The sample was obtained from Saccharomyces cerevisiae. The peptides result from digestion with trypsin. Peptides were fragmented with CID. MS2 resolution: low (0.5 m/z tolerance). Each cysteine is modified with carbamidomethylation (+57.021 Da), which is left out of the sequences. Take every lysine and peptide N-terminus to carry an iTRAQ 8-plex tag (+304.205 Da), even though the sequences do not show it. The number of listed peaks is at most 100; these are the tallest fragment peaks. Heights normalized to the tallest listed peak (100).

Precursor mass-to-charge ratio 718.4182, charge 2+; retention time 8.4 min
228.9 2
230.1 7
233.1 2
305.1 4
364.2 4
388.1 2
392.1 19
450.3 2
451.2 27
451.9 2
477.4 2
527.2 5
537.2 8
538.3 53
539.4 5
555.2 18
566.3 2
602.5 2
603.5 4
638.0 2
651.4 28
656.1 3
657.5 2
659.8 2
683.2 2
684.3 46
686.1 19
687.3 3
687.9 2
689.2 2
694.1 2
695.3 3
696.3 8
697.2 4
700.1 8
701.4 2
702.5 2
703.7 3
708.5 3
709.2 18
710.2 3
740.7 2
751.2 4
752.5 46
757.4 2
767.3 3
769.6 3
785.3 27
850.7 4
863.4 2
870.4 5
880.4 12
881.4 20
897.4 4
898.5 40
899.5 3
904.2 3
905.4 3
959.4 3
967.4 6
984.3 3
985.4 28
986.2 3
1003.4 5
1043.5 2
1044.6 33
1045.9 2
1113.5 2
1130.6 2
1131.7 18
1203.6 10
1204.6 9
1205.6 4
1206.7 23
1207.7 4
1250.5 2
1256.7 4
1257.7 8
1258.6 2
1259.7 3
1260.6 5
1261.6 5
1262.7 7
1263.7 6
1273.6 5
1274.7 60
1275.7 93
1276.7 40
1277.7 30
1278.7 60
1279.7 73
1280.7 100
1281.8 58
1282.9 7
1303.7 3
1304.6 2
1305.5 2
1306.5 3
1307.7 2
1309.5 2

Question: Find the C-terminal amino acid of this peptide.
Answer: Lysine (K)

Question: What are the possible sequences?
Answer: SYETLSK
Estimated confidence: 0.99

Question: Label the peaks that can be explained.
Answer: [(451.2, "y1"), (538.3, "y2"), (651.4, "y3"), (752.5, "y4"), (881.4, "y5"), (1044.6, "y6"), (392.1, "b1"), (555.2, "b2"), (684.3, "b3"), (785.3, "b4"), (898.5, "b5"), (985.4, "b6"), (863.4, "y5-H2O"), (537.2, "b2-H2O"), (767.3, "b4-H2O"), (880.4, "b5-H2O"), (967.4, "b6-H2O"), (364.2, "a1"), (527.2, "a2"), (757.4, "a4"), (870.4, "a5"), (709.2, "precursor-H2O 2+"), (539.4, "y2 isotope"), (899.5, "b5 isotope"), (986.2, "b6 isotope")]

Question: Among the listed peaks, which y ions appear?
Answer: y1, y2, y3, y4, y5 and y6.

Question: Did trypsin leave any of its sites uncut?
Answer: Count: 0.

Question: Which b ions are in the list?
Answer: b1, b2, b3, b4, b5 and b6.